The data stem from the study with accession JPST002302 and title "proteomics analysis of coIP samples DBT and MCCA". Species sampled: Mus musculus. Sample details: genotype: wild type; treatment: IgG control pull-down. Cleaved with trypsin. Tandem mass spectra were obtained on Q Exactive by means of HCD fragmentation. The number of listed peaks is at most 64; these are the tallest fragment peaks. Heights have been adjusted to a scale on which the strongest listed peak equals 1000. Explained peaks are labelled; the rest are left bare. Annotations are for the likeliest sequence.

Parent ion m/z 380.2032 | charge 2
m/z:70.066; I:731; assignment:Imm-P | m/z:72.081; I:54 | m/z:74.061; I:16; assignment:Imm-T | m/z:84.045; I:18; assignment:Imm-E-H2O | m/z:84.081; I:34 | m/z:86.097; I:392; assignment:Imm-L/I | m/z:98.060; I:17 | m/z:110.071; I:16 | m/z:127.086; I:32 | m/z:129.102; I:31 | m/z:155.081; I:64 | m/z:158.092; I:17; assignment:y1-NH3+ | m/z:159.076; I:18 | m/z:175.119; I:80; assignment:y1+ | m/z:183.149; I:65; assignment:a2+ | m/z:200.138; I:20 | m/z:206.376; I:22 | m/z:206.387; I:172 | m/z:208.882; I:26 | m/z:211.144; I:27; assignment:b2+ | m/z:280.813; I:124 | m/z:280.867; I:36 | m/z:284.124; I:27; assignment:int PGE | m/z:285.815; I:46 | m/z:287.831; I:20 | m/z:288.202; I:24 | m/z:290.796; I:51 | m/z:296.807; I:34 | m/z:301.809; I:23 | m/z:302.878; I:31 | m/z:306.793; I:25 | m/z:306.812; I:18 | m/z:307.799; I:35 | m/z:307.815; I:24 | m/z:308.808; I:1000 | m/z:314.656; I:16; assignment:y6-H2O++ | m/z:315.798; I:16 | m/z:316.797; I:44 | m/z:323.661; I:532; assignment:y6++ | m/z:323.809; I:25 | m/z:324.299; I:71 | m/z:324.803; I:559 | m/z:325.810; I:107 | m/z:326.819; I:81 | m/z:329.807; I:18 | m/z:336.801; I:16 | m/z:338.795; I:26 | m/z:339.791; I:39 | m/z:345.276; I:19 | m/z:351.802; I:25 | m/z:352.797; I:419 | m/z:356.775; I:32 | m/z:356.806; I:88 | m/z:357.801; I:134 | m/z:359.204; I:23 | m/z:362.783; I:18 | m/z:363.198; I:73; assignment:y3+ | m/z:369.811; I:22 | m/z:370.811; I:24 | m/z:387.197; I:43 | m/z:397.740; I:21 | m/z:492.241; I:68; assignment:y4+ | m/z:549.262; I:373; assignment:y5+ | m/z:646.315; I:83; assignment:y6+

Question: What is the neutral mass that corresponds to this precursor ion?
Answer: (m/z − 1.00728) × 2 = 758.392 Da.

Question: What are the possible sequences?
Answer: LPGESTR, high

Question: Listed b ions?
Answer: b2.

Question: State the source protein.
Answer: Epimerase family protein SDR39U1 (Sdr39u1, Q5M8N4), residues 145 to 151.